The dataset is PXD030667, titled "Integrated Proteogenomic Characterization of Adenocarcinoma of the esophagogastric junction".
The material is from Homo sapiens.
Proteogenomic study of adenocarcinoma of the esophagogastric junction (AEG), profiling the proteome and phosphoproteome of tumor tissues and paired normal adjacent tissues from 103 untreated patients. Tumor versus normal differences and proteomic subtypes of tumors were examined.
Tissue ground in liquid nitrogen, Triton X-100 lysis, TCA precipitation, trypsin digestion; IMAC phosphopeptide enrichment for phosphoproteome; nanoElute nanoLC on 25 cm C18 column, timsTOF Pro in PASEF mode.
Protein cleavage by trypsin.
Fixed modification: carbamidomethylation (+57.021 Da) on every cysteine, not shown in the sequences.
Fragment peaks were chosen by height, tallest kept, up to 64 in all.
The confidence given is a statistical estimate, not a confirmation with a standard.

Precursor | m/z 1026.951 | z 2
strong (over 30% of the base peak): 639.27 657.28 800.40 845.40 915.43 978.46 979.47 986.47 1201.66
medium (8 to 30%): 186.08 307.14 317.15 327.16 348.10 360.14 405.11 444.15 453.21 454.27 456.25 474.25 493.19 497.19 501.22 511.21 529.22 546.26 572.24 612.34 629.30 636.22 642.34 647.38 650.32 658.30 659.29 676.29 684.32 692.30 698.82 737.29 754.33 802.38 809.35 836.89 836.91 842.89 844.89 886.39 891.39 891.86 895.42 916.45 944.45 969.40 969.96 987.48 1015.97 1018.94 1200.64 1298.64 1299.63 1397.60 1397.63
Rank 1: ADSGPTQPPLS[+79.9663]LS[+79.9663]PAPETK, probable, 90%
Modifications: phosphorylation on S11 and phosphorylation on S13
Molecular formula: C82H135N21O36P2
Source protein: Protein transport protein Sec16A (SEC16A, O15027)
Protein positions: 2071-2089
Protein's organism: Homo sapiens
Fragment matches: 327.16 (internal-PTQ), 456.25 (y4-18), 474.25 (y4), 511.21 (b6-18), 529.22 (b6), 639.27 (b7-18), 642.34 (y6), 657.28 (b7), 698.82 (y12^2), 754.33 (b8), 809.35 (y7), 1298.64 (y12-98), 1299.63 (y12-98 iso1)